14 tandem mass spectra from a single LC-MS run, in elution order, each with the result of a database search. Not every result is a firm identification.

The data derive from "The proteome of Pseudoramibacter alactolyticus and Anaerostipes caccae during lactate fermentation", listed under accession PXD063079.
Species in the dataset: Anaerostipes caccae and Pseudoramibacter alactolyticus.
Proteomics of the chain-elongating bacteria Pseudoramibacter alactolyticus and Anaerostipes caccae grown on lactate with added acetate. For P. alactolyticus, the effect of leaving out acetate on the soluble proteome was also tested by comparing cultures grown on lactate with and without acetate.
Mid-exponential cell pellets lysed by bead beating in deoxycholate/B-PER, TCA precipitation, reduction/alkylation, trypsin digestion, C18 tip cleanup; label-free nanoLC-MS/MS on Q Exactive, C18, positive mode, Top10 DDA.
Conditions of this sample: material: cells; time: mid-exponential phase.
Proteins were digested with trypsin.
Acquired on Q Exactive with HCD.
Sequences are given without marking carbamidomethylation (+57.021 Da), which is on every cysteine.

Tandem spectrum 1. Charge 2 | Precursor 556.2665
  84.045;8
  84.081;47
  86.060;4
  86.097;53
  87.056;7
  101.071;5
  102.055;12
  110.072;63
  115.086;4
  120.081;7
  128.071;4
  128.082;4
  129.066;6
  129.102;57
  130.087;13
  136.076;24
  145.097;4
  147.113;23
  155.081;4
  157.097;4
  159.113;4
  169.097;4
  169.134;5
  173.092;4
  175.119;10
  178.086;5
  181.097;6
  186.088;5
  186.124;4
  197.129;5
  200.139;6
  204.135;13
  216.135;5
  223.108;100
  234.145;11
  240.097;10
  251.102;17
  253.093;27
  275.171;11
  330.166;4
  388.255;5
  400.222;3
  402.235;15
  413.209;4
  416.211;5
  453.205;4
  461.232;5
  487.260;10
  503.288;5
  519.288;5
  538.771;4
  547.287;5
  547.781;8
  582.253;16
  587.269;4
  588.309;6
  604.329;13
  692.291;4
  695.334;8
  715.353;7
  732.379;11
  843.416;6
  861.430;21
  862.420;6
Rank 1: SYEQTDLAGK
Probability: 99%
Theoretical neutral mass: 1110.5193 Da; Error: -0.8 ppm; Species: Anaerostipes caccae; Order not shown by the fragments: S1-Y2
Marked peaks:
imm(E-H2O): 84.045
imm(K-NH3): 84.081
imm(L/I): 86.097
imm(Q): 101.071
imm(E): 102.055
internal AG: 129.066
y1-H2O: 129.102
y1-NH3: 130.087
imm(Y): 136.076
y1: 147.113
y2-H2O: 186.124
y2: 204.135
a2: 223.108
b2: 251.102
y3: 275.171
internal TDL: 330.166
y4: 388.255
y5: 503.288
y6: 604.329
y7-NH3: 715.353
y7: 732.379
y8-H2O: 843.416
y8: 861.430

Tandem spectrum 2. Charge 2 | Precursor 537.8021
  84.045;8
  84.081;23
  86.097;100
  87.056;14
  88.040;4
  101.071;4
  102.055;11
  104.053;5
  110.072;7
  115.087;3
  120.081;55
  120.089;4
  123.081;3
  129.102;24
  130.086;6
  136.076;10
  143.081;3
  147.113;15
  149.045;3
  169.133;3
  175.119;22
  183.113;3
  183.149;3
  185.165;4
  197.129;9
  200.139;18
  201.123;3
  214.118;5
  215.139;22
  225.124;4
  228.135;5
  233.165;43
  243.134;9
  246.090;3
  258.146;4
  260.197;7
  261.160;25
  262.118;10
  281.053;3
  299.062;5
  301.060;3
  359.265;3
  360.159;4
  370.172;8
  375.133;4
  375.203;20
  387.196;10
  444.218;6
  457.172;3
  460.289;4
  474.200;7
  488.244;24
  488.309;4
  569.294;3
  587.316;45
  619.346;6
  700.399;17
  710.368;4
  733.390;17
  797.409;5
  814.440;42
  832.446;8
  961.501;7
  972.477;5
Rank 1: LFNIVTPDR
Probability: 99%
Theoretical neutral mass: 1073.5869 Da; Error: +2.5 ppm; Species: Anaerostipes caccae; Order not shown by the fragments: P7-D8
Marked peaks:
imm(L/I): 86.097
imm(N): 87.056
imm(D): 88.040
imm(F): 120.081
y1: 175.119
internal VT-H2O: 183.113
internal NI-CO: 200.139
internal VT: 201.123
internal NI: 228.135
a2: 233.165
b2: 261.160
internal FN: 262.118
y3-NH3: 370.172
b3: 375.203
y3: 387.196
y4: 488.244
y5: 587.316
y6: 700.399
y7-NH3: 797.409
y7: 814.440
y8: 961.501

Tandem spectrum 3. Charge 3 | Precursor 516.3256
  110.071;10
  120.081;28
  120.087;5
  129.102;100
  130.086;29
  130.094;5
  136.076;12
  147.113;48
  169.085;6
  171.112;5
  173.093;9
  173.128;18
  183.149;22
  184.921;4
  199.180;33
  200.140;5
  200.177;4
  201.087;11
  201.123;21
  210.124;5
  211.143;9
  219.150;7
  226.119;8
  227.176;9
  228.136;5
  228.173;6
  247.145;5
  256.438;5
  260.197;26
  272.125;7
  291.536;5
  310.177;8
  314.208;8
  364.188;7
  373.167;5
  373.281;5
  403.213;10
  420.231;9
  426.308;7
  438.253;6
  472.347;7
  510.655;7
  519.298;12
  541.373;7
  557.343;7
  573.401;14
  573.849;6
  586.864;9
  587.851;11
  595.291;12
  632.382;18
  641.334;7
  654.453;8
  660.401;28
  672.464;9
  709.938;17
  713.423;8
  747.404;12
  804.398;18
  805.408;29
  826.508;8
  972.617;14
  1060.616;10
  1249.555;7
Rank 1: KVFSIGDKVTVLIK
Probability: 99%
Theoretical neutral mass: 1545.9494 Da; Error: +3.6 ppm; Species: Anaerostipes caccae; Order not shown by the fragments: S4-I5
Marked peaks:
imm(F): 120.081
y1-H2O: 129.102
y1-NH3: 130.086
y1: 147.113
a2: 200.177
b2-NH3: 211.143
b2: 228.173
y2: 260.197
internal TVL: 314.208
y3: 373.281
b8++: 438.253
y4: 472.347
precursor-NH3+++: 510.655
b5-H2O: 557.343
y5: 573.401
y11++: 586.864
b11++: 587.851
b6: 632.382
y6-H2O: 654.453
y12++: 660.401
y6: 672.464
y13++: 709.938
b7: 747.404
y9: 972.617

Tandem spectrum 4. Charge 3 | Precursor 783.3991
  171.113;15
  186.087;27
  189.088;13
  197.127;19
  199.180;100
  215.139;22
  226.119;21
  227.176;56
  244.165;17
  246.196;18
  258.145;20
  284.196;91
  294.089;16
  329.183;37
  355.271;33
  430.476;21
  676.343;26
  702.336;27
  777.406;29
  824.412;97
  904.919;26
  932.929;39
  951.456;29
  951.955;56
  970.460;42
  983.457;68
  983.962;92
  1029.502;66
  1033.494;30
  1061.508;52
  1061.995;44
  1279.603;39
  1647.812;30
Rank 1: LLGVTGCPTGIAHTYM(ox)AEEALK
Probability: 90%
Theoretical neutral mass: 2347.1552 Da; Error: +8.6 ppm; Species: Anaerostipes caccae; Order not shown by the fragments: G6-C7, P8-I11, A12-T14, Y15-K22
Marked peaks:
internal LG: 171.113
a2: 199.180
b2: 227.176
internal GVT: 258.145
b3: 284.196
y15++: 824.412
y17++: 932.929
y18-CH4SO++: 951.456
y18-CH4SO++ M+1: 951.955
y8: 970.460
y18++: 983.457
y18++ M+1: 983.962
y20-CH4SO++: 1029.502
y20++: 1061.508
y11: 1279.603
y15: 1647.812

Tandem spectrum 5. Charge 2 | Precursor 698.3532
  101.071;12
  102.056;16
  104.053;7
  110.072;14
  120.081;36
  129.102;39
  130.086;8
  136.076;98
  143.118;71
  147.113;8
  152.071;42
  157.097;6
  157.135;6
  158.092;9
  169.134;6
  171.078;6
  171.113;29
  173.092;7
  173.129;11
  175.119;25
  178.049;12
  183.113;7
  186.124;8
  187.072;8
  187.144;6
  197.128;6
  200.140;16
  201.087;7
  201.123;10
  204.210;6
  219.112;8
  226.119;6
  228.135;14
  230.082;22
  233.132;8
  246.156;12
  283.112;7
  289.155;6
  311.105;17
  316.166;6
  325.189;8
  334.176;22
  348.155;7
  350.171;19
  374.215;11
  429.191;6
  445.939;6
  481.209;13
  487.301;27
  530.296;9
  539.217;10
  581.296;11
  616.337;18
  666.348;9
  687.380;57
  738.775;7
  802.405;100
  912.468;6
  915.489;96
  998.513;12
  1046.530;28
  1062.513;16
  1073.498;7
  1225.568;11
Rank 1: GLYM(ox)LDAELQAR
Probability: 99%
Theoretical neutral mass: 1394.6864 Da; Error: +3.9 ppm; Species: Anaerostipes caccae; Order not shown by the fragments: G1-L2
Marked peaks:
imm(Q): 101.071
imm(E): 102.056
imm(M): 104.053
imm(Y): 136.076
a2: 143.118
y1-NH3: 158.092
b2: 171.113
internal AE-CO: 173.092
y1: 175.119
internal DA: 187.072
internal AE: 201.087
y2: 246.156
internal YM(ox)-CO: 283.112
internal YM(ox): 311.105
b3-H2O: 316.166
b3: 334.176
y3: 374.215
b4: 481.209
y4: 487.301
b5-CH4SO: 530.296
internal YM(ox)LD: 539.217
y5: 616.337
precursor-CH4SO++: 666.348
y6: 687.380
y7: 802.405
y8: 915.489
y9: 1062.513

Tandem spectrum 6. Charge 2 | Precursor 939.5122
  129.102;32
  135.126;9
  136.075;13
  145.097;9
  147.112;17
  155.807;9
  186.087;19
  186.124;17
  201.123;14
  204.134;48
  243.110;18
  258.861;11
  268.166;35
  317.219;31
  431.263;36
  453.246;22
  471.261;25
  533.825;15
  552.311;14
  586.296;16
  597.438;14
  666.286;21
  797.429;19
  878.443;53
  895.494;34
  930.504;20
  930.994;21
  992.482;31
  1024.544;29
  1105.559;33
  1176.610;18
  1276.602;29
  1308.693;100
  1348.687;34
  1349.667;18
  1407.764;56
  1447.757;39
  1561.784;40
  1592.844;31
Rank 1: ATIGQVGNIEHDLVNIGK
Probability: 99%
Theoretical neutral mass: 1877.0007 Da; Error: +4.9 ppm; Species: Anaerostipes caccae; Order not shown by the fragments: A1-I3, G4-Q5, G7-I9, H11-L13
Marked peaks:
y1-H2O: 129.102
a2: 145.097
y1: 147.112
internal GQ: 186.087
y2-H2O: 186.124
y2: 204.134
b3-H2O: 268.166
y3: 317.219
y4: 431.263
b5-H2O: 453.246
b5: 471.261
b6-H2O: 552.311
y8: 895.494
precursor-H2O++: 930.504
precursor-NH3++: 930.994
y9: 1024.544
y12: 1308.693
b13: 1348.687
y13: 1407.764
b14: 1447.757
y15: 1592.844

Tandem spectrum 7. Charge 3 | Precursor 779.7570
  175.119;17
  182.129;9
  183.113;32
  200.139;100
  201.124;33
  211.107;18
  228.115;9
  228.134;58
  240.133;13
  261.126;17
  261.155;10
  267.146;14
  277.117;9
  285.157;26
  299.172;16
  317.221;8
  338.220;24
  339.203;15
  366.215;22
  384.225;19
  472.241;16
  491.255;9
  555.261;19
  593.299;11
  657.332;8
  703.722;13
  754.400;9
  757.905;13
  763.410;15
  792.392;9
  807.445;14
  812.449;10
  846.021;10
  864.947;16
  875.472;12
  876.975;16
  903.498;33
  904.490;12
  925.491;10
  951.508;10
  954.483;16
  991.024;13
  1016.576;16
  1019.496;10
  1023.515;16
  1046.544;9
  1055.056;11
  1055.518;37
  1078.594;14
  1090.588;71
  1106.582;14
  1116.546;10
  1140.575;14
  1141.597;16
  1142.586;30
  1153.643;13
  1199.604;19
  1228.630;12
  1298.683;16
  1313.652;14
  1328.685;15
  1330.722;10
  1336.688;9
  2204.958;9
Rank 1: DIKDINIIVCHLGNGASVTAVK
Probability: 90%
Theoretical neutral mass: 2336.2522 Da; Error: -1.3 ppm; Species: Anaerostipes caccae; Order not shown by the fragments: D1-I2, N6-I7, I8-V9, G13-T19, V21-K22
Marked peaks:
a2: 201.124
b2-H2O: 211.107
internal LGN: 285.157
y3: 317.221
b3-H2O: 339.203
b4: 472.241
y13++: 657.332
y20+++: 703.722
y15-H2O++: 754.400
y15++: 763.410
b7: 812.449
y17++: 876.975
y10: 903.498
b18-H2O++: 951.508
y19++: 991.024
y11: 1016.576
b20++: 1046.544
y12: 1153.643
y13: 1313.652

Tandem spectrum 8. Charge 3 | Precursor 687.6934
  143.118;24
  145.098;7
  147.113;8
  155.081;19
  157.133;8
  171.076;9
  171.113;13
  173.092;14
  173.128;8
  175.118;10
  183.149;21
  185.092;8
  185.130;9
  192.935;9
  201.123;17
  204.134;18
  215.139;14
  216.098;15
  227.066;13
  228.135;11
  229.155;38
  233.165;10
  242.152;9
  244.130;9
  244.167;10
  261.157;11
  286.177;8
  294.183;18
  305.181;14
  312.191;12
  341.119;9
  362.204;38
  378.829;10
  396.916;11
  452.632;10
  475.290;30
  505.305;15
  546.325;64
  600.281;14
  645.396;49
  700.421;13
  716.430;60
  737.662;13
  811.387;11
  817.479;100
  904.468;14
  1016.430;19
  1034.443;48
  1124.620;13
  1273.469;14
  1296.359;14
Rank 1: TGINTMTAEDPLTAVAIGTGK
Probability: 98%
Theoretical neutral mass: 2060.0460 Da; Error: +6.0 ppm; Species: Anaerostipes caccae; Order not shown by the fragments: T1-D10, P11-L12
Marked peaks:
internal GI-CO: 143.118
y1: 147.113
internal AI-CO: 157.133
internal GI: 171.113
y4-NH3++: 173.092
internal AI: 185.130
y2: 204.134
internal LT: 215.139
internal NT: 216.098
internal IN: 228.135
internal AVA: 242.152
a3: 244.167
internal LTA: 286.177
internal PLT-H2O: 294.183
y3: 305.181
internal PLT: 312.191
y4: 362.204
y5: 475.290
y11-H2O++: 505.305
y6: 546.325
b6-H2O: 600.281
y7: 645.396
y8: 716.430
y9: 817.479
b10-H2O: 1016.430
b10: 1034.443
y12-H2O: 1124.620

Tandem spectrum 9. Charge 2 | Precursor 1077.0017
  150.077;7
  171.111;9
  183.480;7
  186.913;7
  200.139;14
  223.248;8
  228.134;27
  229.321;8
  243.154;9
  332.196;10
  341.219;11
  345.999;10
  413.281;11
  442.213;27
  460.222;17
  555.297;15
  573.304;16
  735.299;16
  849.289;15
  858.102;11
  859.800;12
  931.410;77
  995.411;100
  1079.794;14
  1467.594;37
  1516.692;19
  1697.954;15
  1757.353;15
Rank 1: NIMTLLNDSGVPVM(ox)CCGQK
Probability: 90%
Theoretical neutral mass: 2151.9785 Da; Error: +4.8 ppm; Species: Anaerostipes caccae; Order not shown by the fragments: N1-I2, M3-T4, N7-V11, P12-C16, G17-K19
Marked peaks:
a2: 200.139
b2: 228.134
y3: 332.196
internal LLN: 341.219
b4-H2O: 442.213
b4: 460.222
b5-H2O: 555.297
b5: 573.304
y8-CH4SO: 931.410
y8: 995.411
y13: 1467.594
y14-CH4SO: 1516.692

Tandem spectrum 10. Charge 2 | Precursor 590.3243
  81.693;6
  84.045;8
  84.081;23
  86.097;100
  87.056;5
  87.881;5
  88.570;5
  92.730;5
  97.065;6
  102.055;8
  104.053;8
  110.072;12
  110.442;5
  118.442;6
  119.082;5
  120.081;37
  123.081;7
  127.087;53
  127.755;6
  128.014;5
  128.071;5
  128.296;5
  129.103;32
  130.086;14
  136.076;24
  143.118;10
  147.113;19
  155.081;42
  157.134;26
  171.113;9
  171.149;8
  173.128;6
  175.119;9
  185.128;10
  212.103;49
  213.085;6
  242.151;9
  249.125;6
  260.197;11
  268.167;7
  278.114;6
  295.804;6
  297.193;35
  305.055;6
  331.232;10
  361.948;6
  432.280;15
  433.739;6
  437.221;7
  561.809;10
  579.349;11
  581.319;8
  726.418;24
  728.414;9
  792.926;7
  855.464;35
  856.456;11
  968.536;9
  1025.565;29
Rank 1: GPGLEFFTALK
Probability: 99%
Theoretical neutral mass: 1178.6336 Da; Error: +0.4 ppm; Species: Anaerostipes caccae; Order not shown by the fragments: none
Marked peaks:
imm(E-H2O): 84.045
imm(K-NH3): 84.081
imm(L/I): 86.097
imm(E): 102.055
imm(F): 120.081
a2: 127.087
y1-H2O: 129.103
y1-NH3: 130.086
internal GL-CO: 143.118
y1: 147.113
b2: 155.081
internal AL-CO: 157.134
internal GL: 171.113
internal AL: 185.128
b3: 212.103
internal FT: 249.125
y2: 260.197
internal PGL: 268.167
y3: 331.232
y4: 432.280
y10++: 561.809
y5: 579.349
precursor-H2O++: 581.319
y6: 726.418
y7: 855.464
y8: 968.536
y9: 1025.565

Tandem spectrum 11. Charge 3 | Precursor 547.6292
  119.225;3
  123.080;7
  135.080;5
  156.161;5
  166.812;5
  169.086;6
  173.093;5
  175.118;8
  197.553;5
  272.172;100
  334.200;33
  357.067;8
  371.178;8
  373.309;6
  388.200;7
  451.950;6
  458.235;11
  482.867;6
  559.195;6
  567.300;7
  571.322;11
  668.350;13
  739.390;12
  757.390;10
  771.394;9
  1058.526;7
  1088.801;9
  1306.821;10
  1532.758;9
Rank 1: TPCLITALAELADPR
Probability: 90%
Theoretical neutral mass: 1639.8603 Da; Error: +3.3 ppm; Species: Anaerostipes caccae; Order not shown by the fragments: T1-A7, A9-E10, A12-D13
Marked peaks:
internal TA: 173.093
y1: 175.118
y2: 272.172
y4: 458.235
b5-H2O: 567.300
y5: 571.322
b6-H2O: 668.350
b7: 757.390
y7: 771.394

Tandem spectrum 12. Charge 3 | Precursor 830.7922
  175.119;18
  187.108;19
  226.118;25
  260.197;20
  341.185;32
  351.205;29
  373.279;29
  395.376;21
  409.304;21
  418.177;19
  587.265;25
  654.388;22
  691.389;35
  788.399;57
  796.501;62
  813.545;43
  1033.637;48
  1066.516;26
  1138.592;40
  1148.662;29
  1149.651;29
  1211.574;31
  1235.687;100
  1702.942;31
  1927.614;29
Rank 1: SVGGFPTAAPLASVSDGYLDVLILK
Probability: 90%
Theoretical neutral mass: 2489.3417 Da; Error: +5.2 ppm; Species: Anaerostipes caccae; Order not shown by the fragments: S1-V2, G3-A9, P10-V14, G17-Y18, L19-L22, L24-K25
Marked peaks:
b2: 187.108
b3-H2O: 226.118
y2: 260.197
internal PTAA: 341.185
y3: 373.279
b9: 788.399
y7: 813.545
y9: 1033.637
b13-H2O: 1138.592
y10: 1148.662
y11: 1235.687
y16: 1702.942

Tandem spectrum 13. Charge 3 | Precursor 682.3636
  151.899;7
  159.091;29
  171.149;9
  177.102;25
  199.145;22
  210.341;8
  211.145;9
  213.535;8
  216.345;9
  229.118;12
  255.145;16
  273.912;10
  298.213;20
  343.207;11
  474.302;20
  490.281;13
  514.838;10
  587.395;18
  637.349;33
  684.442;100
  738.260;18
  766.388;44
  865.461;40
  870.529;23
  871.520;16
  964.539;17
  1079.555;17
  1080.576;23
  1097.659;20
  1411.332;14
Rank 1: GFEDVETGILNWPLSVLR
Probability: 90%
Theoretical neutral mass: 2044.0629 Da; Error: +2.9 ppm; Species: Anaerostipes caccae; Order not shown by the fragments: G1-I9, L10-N11, S15-R18
Marked peaks:
imm(W): 159.091
a2: 177.102
y4: 474.302
y5: 587.395
y6: 684.442
y7: 870.529
y9: 1097.659
Another precursor seems to contribute: VVVIGGGNVGLDVVEFFAPR (3+), giving b2 199.145, b3 298.213, y4 490.281, y5 637.349, y7 865.461, y8 964.539

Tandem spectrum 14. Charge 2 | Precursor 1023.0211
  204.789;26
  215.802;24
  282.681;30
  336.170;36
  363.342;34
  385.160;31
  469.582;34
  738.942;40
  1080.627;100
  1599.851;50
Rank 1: DTTGAGDSFIGAFLYQLLR
Probability: 60%
Marked peaks:
y9: 1080.627
y14: 1599.851